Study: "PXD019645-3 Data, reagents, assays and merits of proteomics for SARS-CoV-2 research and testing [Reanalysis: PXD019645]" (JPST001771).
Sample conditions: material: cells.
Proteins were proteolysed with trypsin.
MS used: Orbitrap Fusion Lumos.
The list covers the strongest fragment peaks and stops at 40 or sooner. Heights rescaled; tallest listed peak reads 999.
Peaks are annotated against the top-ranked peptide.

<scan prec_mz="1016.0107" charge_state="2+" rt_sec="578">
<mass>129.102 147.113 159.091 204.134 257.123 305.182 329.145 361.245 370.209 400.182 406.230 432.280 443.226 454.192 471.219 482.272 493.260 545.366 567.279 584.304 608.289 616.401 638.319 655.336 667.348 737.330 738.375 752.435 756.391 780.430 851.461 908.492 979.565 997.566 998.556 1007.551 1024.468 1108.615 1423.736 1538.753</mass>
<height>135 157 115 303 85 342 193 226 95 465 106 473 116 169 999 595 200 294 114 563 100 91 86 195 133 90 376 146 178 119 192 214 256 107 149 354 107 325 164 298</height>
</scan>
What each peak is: y1 at 147.113, y2 at 204.134, y3 at 305.182, y4 at 406.230, y5 at 493.260, y6 at 608.289, y7 at 737.330, y9 at 1024.468, b4 at 482.272, b6 at 667.348, b7 at 780.430, b8 at 908.492, b9 at 1007.551, b10 at 1108.615, b12 at 1423.736, b13 at 1538.753, y1-H2O at 129.102, a9 at 979.565, int QLQ at 370.209, imm. W at 159.091
Peptide matches:
1) RLPDGQLQVTWEDSTTGK: 99%
PTMs: none; Calculated mass: 2030.0069 Da; Error: -0.0 ppm; Explained intensity: 45%